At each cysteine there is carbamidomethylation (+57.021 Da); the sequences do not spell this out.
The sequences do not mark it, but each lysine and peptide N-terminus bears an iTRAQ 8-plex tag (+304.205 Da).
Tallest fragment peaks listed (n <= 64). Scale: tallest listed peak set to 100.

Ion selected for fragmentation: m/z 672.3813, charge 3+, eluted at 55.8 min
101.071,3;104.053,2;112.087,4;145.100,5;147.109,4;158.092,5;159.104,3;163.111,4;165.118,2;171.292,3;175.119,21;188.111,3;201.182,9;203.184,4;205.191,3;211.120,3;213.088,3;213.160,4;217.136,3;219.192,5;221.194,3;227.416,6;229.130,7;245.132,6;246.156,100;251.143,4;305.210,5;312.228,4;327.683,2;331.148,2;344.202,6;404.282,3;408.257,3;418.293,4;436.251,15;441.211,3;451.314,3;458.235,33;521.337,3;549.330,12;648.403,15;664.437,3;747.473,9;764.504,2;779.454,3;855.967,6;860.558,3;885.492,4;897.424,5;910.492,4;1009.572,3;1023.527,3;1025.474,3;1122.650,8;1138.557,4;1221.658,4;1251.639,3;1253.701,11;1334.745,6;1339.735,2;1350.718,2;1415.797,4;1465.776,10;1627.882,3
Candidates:
1. MLVVLLQANRDPDAR (99%)
Modified residues: only the fixed ones
Formula: C80[13C]7H151N26[15N]O25S
Order not fixed by the main ion series: L6-D11, P12-D13
What each peak is:
101.071,3 [imm. Q];104.053,2 [imm. M];112.087,4 [imm. R-NH3];145.100,5 [?];147.109,4 [?];158.092,5 [y1-NH3+];159.104,3 [?];163.111,4 [?];165.118,2 [?];171.292,3 [?];175.119,21 [y1+];188.111,3 [?];201.182,9 [?];203.184,4 [?];205.191,3 [?];211.120,3 [?];213.088,3 [internal DP];213.160,4 [internal LV];217.136,3 [?];219.192,5 [?];221.194,3 [?];227.416,6 [?];229.130,7 [y2-NH3+];245.132,6 [?];246.156,100 [y2+];251.143,4 [?];305.210,5 [intact tag];312.228,4 [internal LVV];327.683,2 [?];331.148,2 [?];344.202,6 [?];404.282,3 [?];408.257,3 [a1+];418.293,4 [?];436.251,15 [b1+];441.211,3 [y4-NH3+];451.314,3 [?];458.235,33 [y4+];521.337,3 [a2+];549.330,12 [b2+];648.403,15 [b3+];664.437,3 [?];747.473,9 [b4+];764.504,2 [?];779.454,3 [b11++];855.967,6 [?];860.558,3 [b5+];885.492,4 [b13++];897.424,5 [y8-NH3+];910.492,4 [?];1009.572,3 [?];1023.527,3 [?];1025.474,3 [y9-NH3+];1122.650,8 [?];1138.557,4 [y10-NH3+];1221.658,4 [?];1251.639,3 [y11-NH3+];1253.701,11 [?];1334.745,6 [?];1339.735,2 [?];1350.718,2 [y12-NH3+];1415.797,4 [?];1465.776,10 [?];1627.882,3 [?]

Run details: The sample is from Capra hircus. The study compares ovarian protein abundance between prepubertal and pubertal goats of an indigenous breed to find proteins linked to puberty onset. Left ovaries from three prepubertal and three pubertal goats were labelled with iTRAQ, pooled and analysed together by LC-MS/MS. Enzyme used for proteolysis: trypsin. Which instrument? Q Exactive HF.